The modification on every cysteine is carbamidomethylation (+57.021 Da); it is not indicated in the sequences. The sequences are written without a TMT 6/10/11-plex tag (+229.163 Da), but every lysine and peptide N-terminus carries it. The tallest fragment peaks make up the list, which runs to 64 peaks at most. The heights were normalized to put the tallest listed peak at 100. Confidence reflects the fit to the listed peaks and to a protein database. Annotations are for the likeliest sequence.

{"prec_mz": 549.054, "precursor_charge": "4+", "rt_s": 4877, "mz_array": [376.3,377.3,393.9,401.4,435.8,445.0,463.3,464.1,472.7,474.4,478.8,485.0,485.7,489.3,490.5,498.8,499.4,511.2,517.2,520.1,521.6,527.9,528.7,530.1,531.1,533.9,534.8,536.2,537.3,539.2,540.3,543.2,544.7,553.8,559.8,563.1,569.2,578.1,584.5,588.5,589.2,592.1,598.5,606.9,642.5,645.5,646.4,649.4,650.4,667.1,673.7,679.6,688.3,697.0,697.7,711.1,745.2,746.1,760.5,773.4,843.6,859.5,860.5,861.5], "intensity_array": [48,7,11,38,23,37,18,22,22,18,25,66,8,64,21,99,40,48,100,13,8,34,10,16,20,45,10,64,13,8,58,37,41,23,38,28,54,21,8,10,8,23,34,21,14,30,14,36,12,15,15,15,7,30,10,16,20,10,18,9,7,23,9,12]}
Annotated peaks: 376.3 -> y1, 377.3 -> y1 isotope, 489.3 -> y2, 490.5 -> y2 isotope, 517.2 -> b11(3+), 533.9 -> b7(2+), 536.2 -> b12(3+), 544.7 -> precursor-H2O(4+), 569.2 -> b13(3+), 588.5 -> y3, 598.5 -> b8(2+), 645.5 -> y4, 646.4 -> y4 isotope, 667.1 -> b9(2+), 760.5 -> y5, 843.6 -> y6-H2O, 861.5 -> y6
Interpretation: RACQIAHEHTDGVIK (0.99)
Formula: C88[13C]8H159N27[15N]2O27S
Share of listed intensity explained: 35%
Measured neutral mass: 2192.187 Da
Order not fixed by the main ion series: R1-H7

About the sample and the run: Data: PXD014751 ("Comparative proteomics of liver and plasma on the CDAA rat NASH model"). Sample from Rattus norvegicus. Experimental condition: strain: Han Wistar (RjHan:WI); time: 12 weeks on diet; diet: CDAA and CSAA animals mixed in one TMT plex. The proteins were cleaved with trypsin. The measurements used Orbitrap Fusion Lumos as the mass spectrometer and CID for fragmentation. Expect fragment mass errors of up to 0.5 m/z.